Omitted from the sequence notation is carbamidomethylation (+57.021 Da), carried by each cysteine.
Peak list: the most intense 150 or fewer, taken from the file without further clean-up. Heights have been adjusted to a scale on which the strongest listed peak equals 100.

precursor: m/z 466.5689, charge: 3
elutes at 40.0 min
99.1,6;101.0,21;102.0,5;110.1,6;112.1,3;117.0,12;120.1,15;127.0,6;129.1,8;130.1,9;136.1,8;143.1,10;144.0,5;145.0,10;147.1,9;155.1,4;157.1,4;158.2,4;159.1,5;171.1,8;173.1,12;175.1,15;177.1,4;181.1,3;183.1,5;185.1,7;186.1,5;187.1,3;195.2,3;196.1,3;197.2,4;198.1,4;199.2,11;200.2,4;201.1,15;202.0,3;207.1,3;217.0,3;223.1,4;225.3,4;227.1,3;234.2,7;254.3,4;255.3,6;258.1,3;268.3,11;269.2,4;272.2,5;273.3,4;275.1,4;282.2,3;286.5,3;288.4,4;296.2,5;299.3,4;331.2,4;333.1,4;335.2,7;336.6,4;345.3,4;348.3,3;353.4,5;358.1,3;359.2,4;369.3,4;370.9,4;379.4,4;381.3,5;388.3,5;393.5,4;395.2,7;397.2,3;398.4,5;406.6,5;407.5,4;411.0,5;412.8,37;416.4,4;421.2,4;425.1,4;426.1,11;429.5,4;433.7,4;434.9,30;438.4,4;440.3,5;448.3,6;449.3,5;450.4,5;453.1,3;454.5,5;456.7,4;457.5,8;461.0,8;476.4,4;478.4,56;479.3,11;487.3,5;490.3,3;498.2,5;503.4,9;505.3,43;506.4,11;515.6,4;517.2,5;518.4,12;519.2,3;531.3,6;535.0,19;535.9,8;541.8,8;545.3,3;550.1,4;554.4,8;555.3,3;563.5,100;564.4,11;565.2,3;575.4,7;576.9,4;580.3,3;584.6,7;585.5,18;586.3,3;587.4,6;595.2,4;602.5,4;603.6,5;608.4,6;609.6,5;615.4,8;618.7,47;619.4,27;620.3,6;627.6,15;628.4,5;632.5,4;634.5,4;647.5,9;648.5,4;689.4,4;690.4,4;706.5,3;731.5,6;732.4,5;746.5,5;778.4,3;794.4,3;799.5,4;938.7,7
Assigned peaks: y1 +R = 175.1 | y2 +R = 331.2 | y4++ +GF = 268.3 | y7++ +GFE = 434.9 | y9++ +LS = 535.0 | y10++ +G = 563.5 | y11++ +Q = 627.6 | b2 +GS = 145.0 | y4-NH3 = 518.4 | y11-H2O+++ = 412.8 | a2 = 117.0 | y3 or y8++ = 478.4 | immonium F = 120.1 | y4-NH3 isotope = 519.2
Putative peptide: GSQGLSGFEGFRR
Confidence: 99%
Competing matches: none close
Elemental formula: C60H92N20O19
Precursor error: +0.1 ppm
Explained intensity: 29%
Bonds covered: 7 of 12
Protein match: Kinesin heavy chain, putative (TGME49_273560, A0A125YU28)
Residues: 539-551
Precursor neutral mass: 1396.685 Da
Stretches of unproven order: G1-S2, L5-S6, G7-E9, G10-F11

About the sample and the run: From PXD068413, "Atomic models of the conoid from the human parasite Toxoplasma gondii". Sample: Toxoplasma gondii. The proteins had been digested by trypsin. The mass spectrometer used for acquisition was Orbitrap Eclipse. Fragments were measured at unit resolution, so match them within 0.5 m/z.